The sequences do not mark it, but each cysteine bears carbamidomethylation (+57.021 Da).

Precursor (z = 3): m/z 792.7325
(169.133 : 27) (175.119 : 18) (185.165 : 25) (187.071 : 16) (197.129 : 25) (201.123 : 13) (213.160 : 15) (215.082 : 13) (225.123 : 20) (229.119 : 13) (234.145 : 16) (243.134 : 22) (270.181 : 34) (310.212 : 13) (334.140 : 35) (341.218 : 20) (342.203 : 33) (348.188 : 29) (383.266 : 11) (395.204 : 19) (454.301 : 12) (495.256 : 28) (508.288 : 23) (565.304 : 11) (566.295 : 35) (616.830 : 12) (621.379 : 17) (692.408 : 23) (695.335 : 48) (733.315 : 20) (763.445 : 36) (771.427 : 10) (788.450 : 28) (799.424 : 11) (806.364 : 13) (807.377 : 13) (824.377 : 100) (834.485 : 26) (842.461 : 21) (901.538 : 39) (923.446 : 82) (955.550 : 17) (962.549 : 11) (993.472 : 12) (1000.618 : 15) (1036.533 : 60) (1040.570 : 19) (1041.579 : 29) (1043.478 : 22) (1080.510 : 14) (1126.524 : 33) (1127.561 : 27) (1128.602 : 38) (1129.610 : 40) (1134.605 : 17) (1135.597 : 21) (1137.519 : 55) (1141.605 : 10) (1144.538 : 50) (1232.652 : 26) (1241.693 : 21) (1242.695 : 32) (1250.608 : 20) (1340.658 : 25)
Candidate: LGVIASEEEDTPVLVEEAFNSK
Match confidence: 99%
Alternative assignments: none found
Theoretical neutral mass: 2375.1744 Da; Precursor mass error: +0.5 ppm; Intensity explained: 53%; Cleavages seen: 15 of 21; Order taken from the database: L1-V3, S6-E8, E9-D10, S21-K22
Identified fragments:
  234.145 y2
  348.188 y3
  495.256 y4
  566.295 y5
  695.335 y6
  824.377 y7
  923.446 y8
  1036.533 y9
  1135.597 y10
  1232.652 y11
  616.830 y11++
  270.181 b3
  383.266 b4
  454.301 b5
  799.424 b8
  1043.478 b10
  1144.538 b11
  1340.658 b13
  806.364 y7-H2O
  1126.524 b11-H2O
  771.427 a8
  169.133 internal PV-CO
  185.165 internal VI-CO
  197.129 internal PV
  201.123 internal VE-CO
  213.160 internal VI
  229.119 internal VE
  310.212 internal PVL
  341.218 internal GVIA
  342.203 internal LVE

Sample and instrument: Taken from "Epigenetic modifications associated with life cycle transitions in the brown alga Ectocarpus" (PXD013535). The sample derives from Ectocarpus siliculosus. Conditions of this sample: strain: Ec32; material: histones from isolated nuclei; extract: acid-extracted histones, SDS-PAGE gel band, protease digest. Enzyme used for proteolysis: trypsin. Instrument used: Q Exactive HF-X. Fragmentation used: HCD.